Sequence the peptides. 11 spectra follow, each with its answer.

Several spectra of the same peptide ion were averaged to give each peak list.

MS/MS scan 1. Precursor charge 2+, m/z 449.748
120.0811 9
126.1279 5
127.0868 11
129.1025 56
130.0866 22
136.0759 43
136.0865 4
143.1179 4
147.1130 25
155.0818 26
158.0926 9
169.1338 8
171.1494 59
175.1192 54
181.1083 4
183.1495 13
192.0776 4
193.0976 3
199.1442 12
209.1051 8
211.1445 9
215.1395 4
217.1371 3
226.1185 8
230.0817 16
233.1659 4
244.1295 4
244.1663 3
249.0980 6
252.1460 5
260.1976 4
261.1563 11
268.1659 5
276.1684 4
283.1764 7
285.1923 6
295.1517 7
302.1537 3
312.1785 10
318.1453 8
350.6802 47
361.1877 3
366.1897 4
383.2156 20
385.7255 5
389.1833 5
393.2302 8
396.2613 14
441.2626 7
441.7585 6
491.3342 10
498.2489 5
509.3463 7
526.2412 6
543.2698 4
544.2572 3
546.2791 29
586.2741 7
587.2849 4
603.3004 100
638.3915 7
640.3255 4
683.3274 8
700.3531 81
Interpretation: VVPGYAHR
Confidence: almost certain, 99%
Modifications: none; Explained intensity: 63%; From protein: HTH-type transcriptional regulator GalS (galS, P25748); Order taken from the database: none
Ion assignments: 127.0868 -> internal PG-CO, 136.0759 -> immonium Y, 155.0818 -> internal PG, 158.0926 -> y1-NH3, 171.1494 -> a2, 175.1192 -> y1, 181.1083 -> internal AH-CO, 199.1442 -> b2, 209.1051 -> internal AH, 295.1517 -> y2-NH3, 302.1537 -> y5(2+), 312.1785 -> y2, 318.1453 -> internal PGY, 350.6802 -> y6(2+), 366.1897 -> y3-NH3, 383.2156 -> y3, 389.1833 -> internal PGYA, 526.2412 -> internal PGYAH, 546.2791 -> y4, 586.2741 -> y5-NH3, 587.2849 -> y5-NH3 M+1, 603.3004 -> y5, 683.3274 -> y6-NH3, 700.3531 -> y6

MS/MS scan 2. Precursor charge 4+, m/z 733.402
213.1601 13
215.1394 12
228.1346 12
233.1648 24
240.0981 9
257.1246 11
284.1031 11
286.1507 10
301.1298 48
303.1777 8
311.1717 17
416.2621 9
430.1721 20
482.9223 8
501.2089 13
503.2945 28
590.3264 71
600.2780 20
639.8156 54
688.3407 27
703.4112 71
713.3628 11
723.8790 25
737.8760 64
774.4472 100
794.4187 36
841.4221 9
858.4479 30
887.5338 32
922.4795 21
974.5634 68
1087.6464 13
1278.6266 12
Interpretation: YHEAVLQSVHNPVLQQLSIAISSLQR
Confidence: almost certain, 99%
Modifications: none; Explained intensity: 89%; From protein: Galactonate operon transcriptional repressor (dgoR, P31460); Order taken from the database: Y1-H2, S8-N11, Q25-R26
Ion assignments: 213.1601 -> internal VL, 257.1246 -> internal QQ, 286.1507 -> y2-NH3, 301.1298 -> b2, 303.1777 -> y2, 311.1717 -> internal NPV, 416.2621 -> y3, 430.1721 -> b3, 501.2089 -> b4, 503.2945 -> y4, 590.3264 -> y5, 600.2780 -> b5, 639.8156 -> b11(2+), 688.3407 -> b12(2+), 703.4112 -> y6, 713.3628 -> b6, 737.8760 -> b13(2+), 774.4472 -> y7, 794.4187 -> b14(2+), 841.4221 -> b7, 858.4479 -> b15(2+), 887.5338 -> y8, 922.4795 -> b16(2+), 974.5634 -> y9, 1087.6464 -> y10, 1278.6266 -> b11

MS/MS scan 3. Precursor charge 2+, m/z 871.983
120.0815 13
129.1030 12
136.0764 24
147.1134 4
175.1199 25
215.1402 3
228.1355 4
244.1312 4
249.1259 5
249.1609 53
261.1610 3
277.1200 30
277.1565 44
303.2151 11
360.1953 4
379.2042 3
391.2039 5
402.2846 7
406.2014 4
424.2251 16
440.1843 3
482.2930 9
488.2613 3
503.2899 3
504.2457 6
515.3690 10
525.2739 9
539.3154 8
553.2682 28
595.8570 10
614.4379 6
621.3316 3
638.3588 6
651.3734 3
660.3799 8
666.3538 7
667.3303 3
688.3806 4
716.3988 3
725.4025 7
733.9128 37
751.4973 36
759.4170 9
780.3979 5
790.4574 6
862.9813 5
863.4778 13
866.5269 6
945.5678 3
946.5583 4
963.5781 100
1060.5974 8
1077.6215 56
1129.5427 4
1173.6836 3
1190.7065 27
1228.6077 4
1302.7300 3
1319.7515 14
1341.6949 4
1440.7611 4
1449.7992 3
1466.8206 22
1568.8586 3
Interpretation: YIFELNPDHVLVKR
Confidence: almost certain, 99%
Modifications: none; Explained intensity: 92%; From protein: Chaperone protein HtpG (htpG, P0A6Z3); Order taken from the database: none
Ion assignments: 120.0815 -> immonium F, 136.0764 -> immonium Y, 175.1199 -> y1, 228.1355 -> internal LN, 249.1259 -> internal FE-CO, 249.1609 -> a2, 261.1610 -> internal IF, 277.1200 -> internal FE, 277.1565 -> b2, 303.2151 -> y2, 402.2846 -> y3, 424.2251 -> b3, 482.2930 -> y8(2+), 503.2899 -> internal IFEL, 504.2457 -> internal FELN, 515.3690 -> y4, 525.2739 -> a4, 539.3154 -> y9(2+), 553.2682 -> b4, 595.8570 -> y10(2+), 614.4379 -> y5, 638.3588 -> a5, 651.3734 -> y11-H2O(2+), 660.3799 -> y11(2+), 666.3538 -> b5, 725.4025 -> y12-NH3(2+), 733.9128 -> y12(2+), 751.4973 -> y6, 780.3979 -> b6, 790.4574 -> y13(2+), 862.9813 -> parent-H2O(2+), 863.4778 -> parent-NH3(2+), 866.5269 -> y7, 945.5678 -> y8-H2O, 946.5583 -> y8-NH3, 963.5781 -> y8, 1060.5974 -> y9-NH3, 1077.6215 -> y9, 1129.5427 -> b9, 1173.6836 -> y10-NH3, 1190.7065 -> y10, 1228.6077 -> b10, 1302.7300 -> y11-NH3, 1319.7515 -> y11, 1341.6949 -> b11, 1440.7611 -> b12, 1449.7992 -> y12-NH3, 1466.8206 -> y12, 1568.8586 -> b13

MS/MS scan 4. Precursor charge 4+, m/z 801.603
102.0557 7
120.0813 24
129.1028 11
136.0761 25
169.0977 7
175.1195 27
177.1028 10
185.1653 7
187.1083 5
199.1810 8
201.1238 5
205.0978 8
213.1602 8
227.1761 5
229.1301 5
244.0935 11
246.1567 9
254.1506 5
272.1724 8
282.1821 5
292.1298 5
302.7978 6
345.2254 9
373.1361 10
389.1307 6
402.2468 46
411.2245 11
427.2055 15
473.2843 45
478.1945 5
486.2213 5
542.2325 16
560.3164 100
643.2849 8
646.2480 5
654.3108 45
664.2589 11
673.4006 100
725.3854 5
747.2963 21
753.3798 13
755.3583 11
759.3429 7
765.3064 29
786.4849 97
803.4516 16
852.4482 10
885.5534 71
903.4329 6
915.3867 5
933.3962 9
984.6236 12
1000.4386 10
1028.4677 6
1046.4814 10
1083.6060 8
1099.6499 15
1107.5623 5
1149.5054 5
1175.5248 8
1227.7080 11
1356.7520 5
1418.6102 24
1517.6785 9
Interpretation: YDNHLLEDYTEEEFKQMDTFIDHDR
Confidence: highly likely, 90%
Modifications: none; Explained intensity: 13%; From protein: Ribonucleoside-diphosphate reductase 1 subunit alpha (nrdA, P00452); Order taken from the database: Y1-L5, L6-D8, Y9-Q16, M17-D18, T19-I21, H23-D24
Ion assignments: 102.0557 -> immonium E, 120.0813 -> immonium F, 136.0761 -> immonium Y, 175.1195 -> y1, 427.2055 -> y3, 542.2325 -> y4, 643.2849 -> b5, 903.4329 -> y7, 1000.4386 -> b8, 1149.5054 -> y9

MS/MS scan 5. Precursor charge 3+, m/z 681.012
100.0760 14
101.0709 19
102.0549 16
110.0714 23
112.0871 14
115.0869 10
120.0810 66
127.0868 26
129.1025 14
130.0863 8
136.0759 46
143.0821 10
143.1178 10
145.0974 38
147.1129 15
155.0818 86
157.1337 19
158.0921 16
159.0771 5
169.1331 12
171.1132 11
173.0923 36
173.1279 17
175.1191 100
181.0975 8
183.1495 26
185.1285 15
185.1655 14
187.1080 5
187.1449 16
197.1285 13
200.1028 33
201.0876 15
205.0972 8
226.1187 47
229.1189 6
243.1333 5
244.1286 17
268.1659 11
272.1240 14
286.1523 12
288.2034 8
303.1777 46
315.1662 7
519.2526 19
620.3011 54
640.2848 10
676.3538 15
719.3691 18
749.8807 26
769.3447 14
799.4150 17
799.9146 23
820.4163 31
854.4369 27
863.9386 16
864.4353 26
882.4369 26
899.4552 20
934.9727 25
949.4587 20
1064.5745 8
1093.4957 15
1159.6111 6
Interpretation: ATAAEVFGLPLETVTSEQR + a sodium ion in place of a proton (+21.982 Da) (site open)
Confidence: almost certain, 99%
From protein: DNA polymerase I (polA, P00582)
Ion assignments: 101.0709 -> immonium Q, 102.0549 -> immonium E, 112.0871 -> immonium R-NH3, 115.0869 -> internal AA-CO, 120.0810 -> immonium F, 143.0821 -> internal AA, 143.1178 -> internal GL-CO, 145.0974 -> a2, 155.0818 -> b2-H2O, 158.0921 -> y1-NH3, 171.1132 -> internal GL, 173.0923 -> b2, 175.1191 -> y1, 205.0972 -> internal FG, 226.1187 -> b3-H2O, 243.1333 -> internal LE, 244.1286 -> b3, 268.1659 -> internal GLP, 286.1523 -> y2-NH3, 303.1777 -> y2, 315.1662 -> b4, 519.2526 -> y4, 620.3011 -> y5, 719.3691 -> y6, 769.3447 -> b8, 820.4163 -> y7, 854.4369 -> a9, 863.9386 -> y15(2+), 864.4353 -> y15(2+) M+1, 882.4369 -> b9, 899.4552 -> y16(2+), 934.9727 -> y17(2+), 949.4587 -> y8

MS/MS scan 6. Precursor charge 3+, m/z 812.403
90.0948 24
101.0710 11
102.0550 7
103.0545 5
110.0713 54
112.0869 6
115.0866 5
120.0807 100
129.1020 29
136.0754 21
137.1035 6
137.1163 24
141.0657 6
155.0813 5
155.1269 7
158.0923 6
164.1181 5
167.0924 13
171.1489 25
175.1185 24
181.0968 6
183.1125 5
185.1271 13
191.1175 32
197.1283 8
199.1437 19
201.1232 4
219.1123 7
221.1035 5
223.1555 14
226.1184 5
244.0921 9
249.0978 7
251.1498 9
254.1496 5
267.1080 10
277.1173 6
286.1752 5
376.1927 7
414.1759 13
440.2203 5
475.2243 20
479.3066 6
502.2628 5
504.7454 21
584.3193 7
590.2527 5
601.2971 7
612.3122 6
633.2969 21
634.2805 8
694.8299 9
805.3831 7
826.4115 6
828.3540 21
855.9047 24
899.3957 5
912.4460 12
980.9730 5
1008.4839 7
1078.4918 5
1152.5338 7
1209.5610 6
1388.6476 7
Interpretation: VVFEHITTKDAADYVRDGNER
Confidence: highly likely, 90%
Modifications: none; Explained intensity: 58%; From protein: Dihydroorotase (pyrC, P05020); Order taken from the database: F3-H5, T8-D10, A11-D13, Y14-R16, G18-E20
Ion assignments: 102.0550 -> immonium E, 110.0713 -> immonium H, 112.0869 -> immonium R-NH3, 120.0807 -> immonium F, 136.0754 -> immonium Y, 158.0923 -> y1-NH3, 171.1489 -> a2, 175.1185 -> y1, 199.1437 -> b2, 223.1555 -> internal HI-CO, 244.0921 -> internal NE, 249.0978 -> internal EH-H2O, 251.1498 -> internal HI, 267.1080 -> internal EH, 277.1173 -> internal FE, 414.1759 -> internal FEH, 475.2243 -> y4, 504.7454 -> y8(2+), 584.3193 -> a5, 590.2527 -> y5, 612.3122 -> b5, 633.2969 -> y11(2+), 805.3831 -> y14(2+), 855.9047 -> y15(2+), 912.4460 -> y16(2+), 1008.4839 -> y8

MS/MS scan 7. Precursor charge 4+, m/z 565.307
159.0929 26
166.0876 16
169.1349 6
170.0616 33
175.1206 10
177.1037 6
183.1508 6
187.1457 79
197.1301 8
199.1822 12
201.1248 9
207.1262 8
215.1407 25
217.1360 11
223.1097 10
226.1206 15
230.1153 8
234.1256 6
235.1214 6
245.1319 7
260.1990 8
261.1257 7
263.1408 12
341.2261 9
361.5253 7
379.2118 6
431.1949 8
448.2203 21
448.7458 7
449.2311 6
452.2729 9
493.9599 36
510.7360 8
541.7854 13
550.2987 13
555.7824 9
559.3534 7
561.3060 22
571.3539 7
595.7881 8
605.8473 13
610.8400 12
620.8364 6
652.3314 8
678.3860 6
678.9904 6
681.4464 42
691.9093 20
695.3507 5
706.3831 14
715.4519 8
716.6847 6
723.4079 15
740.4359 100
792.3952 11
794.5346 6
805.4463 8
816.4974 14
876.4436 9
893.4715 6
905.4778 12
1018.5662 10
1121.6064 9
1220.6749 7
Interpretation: WQTHLINPHIILSKEPQGF
Confidence: highly likely, 90%
Modifications: none; Explained intensity: 17%; From protein: Ribosome-associated inhibitor A (raiA, P0AD49); Order taken from the database: W1-N7, P8-I10, S13-E15, P16-Q17
Ion assignments: 159.0929 -> immonium W, 166.0876 -> y1, 223.1097 -> y2, 431.1949 -> y4-NH3, 448.2203 -> y4, 449.2311 -> y4 M+1, 555.7824 -> b9-NH3(2+), 620.8364 -> b10(2+), 792.3952 -> y7, 876.4436 -> b7-NH3, 893.4715 -> b7, 905.4778 -> y8, 1018.5662 -> y9

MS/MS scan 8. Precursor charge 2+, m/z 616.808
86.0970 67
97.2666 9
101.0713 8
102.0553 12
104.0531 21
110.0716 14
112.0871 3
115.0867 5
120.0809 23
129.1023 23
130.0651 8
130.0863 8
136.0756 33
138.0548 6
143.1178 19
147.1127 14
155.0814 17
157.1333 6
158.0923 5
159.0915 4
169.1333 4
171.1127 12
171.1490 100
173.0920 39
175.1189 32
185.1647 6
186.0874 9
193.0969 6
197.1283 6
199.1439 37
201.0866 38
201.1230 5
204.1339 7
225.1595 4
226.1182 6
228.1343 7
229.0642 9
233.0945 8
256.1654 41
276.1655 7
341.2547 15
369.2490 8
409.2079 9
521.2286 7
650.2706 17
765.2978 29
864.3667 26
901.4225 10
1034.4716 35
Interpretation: VVGLVDEC(cam)WR
Confidence: almost certain, 99%
Modifications: carbamidomethylation on C8; Explained intensity: 56%; From protein: DNA polymerase III subunit alpha (dnaE, P10443); Order taken from the database: C8-W9
Ion assignments: 86.0970 -> immonium L/I, 102.0553 -> immonium E, 112.0871 -> immonium R-NH3, 143.1178 -> internal GL-CO, 158.0923 -> y1-NH3, 159.0915 -> immonium W, 171.1127 -> internal GL, 171.1490 -> a2, 175.1189 -> y1, 199.1439 -> b2, 256.1654 -> b3, 341.2547 -> a4, 369.2490 -> b4, 521.2286 -> y3, 650.2706 -> y4, 765.2978 -> y5, 864.3667 -> y6, 1034.4716 -> y8

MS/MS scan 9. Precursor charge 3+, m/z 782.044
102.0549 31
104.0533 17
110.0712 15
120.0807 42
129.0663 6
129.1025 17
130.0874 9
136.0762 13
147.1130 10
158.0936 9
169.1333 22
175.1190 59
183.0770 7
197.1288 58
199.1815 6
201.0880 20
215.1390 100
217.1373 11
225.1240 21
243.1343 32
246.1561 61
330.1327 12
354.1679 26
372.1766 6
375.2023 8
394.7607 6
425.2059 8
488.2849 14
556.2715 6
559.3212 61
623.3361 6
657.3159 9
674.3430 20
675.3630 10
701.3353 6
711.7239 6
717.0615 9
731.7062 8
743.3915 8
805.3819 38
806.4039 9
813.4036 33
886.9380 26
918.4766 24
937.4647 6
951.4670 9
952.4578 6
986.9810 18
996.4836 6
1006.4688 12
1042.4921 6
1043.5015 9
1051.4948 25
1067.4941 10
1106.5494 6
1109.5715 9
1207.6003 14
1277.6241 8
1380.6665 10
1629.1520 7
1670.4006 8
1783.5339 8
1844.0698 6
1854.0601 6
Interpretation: EIEAEFPVSITGMLMDAIEAR and a sodium ion in place of a proton (+21.982 Da), position not fixed by the fragments
Confidence: almost certain, 99%
From protein: Glutathione synthetase (gshB, P04425)
Ion assignments: 102.0549 -> a1, 104.0533 -> immonium M, 120.0807 -> immonium F, 158.0936 -> y1-NH3, 169.1333 -> internal PV-CO, 175.1190 -> y1, 183.0770 -> internal EA-H2O, 197.1288 -> internal PV, 201.0880 -> internal EA, 215.1390 -> a2, 225.1240 -> b2-H2O, 243.1343 -> b2, 246.1561 -> y2, 354.1679 -> b3-H2O, 372.1766 -> b3, 375.2023 -> y3, 425.2059 -> b4-H2O, 488.2849 -> y4, 559.3212 -> y5, 657.3159 -> y6-NH3, 674.3430 -> y6, 701.3353 -> y19(3+), 805.3819 -> y7, 918.4766 -> y8, 951.4670 -> y17(2+), 986.9810 -> y18(2+), 1006.4688 -> b9-H2O, 1042.4921 -> y19-H2O(2+), 1051.4948 -> y19(2+), 1106.5494 -> y10, 1207.6003 -> y11, 1277.6241 -> b12-H2O

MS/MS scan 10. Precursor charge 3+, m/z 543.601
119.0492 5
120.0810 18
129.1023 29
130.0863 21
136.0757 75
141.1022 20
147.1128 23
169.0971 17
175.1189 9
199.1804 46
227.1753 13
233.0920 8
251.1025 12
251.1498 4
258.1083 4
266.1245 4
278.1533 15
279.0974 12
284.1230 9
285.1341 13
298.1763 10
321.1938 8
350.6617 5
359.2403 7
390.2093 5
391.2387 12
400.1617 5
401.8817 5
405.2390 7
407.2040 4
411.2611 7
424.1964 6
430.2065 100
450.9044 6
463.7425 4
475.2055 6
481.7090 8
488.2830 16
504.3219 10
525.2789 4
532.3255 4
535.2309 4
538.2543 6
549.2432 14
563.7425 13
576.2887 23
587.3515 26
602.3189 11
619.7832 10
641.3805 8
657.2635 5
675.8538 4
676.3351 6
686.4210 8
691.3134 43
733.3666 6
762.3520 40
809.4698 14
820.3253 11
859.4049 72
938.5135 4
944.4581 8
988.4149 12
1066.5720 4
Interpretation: YDFHQEPAHILMK
Confidence: almost certain, 99%
Modifications: none; Explained intensity: 37%; From protein: Phosphoribosylformylglycinamidine synthase (purL, P15254); Order taken from the database: P7-A8
Ion assignments: 120.0810 -> immonium F, 129.1023 -> y1-H2O, 130.0863 -> y1-NH3, 136.0757 -> immonium Y, 147.1128 -> y1, 251.1025 -> a2, 278.1533 -> y2, 279.0974 -> b2, 321.1938 -> y5(2+), 391.2387 -> y3, 400.1617 -> internal DFH, 401.8817 -> y10(3+), 405.2390 -> y7(2+), 450.9044 -> y11(3+), 504.3219 -> y4, 525.2789 -> y9-NH3(2+), 532.3255 -> internal PAHIL, 602.3189 -> y10(2+), 619.7832 -> b10(2+), 641.3805 -> y5, 675.8538 -> y11(2+), 733.3666 -> y12(2+), 809.4698 -> y7, 820.3253 -> b6, 938.5135 -> y8, 988.4149 -> b8, 1066.5720 -> y9

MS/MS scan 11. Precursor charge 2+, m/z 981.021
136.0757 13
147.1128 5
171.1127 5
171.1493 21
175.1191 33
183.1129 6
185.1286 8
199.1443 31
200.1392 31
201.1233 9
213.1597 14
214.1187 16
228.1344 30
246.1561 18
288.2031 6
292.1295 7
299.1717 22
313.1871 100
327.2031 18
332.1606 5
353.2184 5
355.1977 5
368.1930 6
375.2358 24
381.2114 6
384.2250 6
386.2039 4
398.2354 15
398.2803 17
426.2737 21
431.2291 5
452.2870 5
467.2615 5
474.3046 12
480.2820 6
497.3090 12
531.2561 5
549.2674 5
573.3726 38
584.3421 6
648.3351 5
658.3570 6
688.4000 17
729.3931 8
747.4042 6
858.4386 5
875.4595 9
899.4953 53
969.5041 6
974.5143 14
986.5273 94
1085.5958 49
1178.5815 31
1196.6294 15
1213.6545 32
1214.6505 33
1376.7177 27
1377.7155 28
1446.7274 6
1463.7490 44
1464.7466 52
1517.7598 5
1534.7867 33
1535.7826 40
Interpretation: VVNIASYQ(deam)VSPNDVVSIR
Confidence: almost certain, 99%
Modifications: deamidation on Q8; Explained intensity: 75%; From protein: Small ribosomal subunit protein uS4 (rpsD, P0A7V8); Order taken from the database: P11-N12
Ion assignments: 136.0757 -> immonium Y, 171.1493 -> a2, 175.1191 -> y1, 183.1129 -> internal SI-H2O, 185.1286 -> internal IA, 199.1443 -> b2, 200.1392 -> internal NI-CO, 201.1233 -> internal SI, 214.1187 -> internal VN, 228.1344 -> internal NI, 288.2031 -> y2, 299.1717 -> internal NIA, 313.1871 -> b3, 327.2031 -> internal VNI, 375.2358 -> y3, 386.2039 -> internal NIAS, 398.2354 -> internal VNIA, 398.2803 -> a4, 426.2737 -> b4, 474.3046 -> y4, 480.2820 -> b5-NH3, 497.3090 -> b5, 573.3726 -> y5, 584.3421 -> b6, 688.4000 -> y6, 729.3931 -> b7-H2O, 747.4042 -> b7, 858.4386 -> b8-H2O, 899.4953 -> y8, 969.5041 -> y9-NH3, 986.5273 -> y9, 1085.5958 -> y10, 1196.6294 -> y11-H2O, 1214.6505 -> y11, 1377.7155 -> y12, 1446.7274 -> y13-H2O, 1464.7466 -> y13, 1517.7598 -> y14-H2O, 1535.7826 -> y14

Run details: Sample: Escherichia coli. Fragmentation was done with HCD.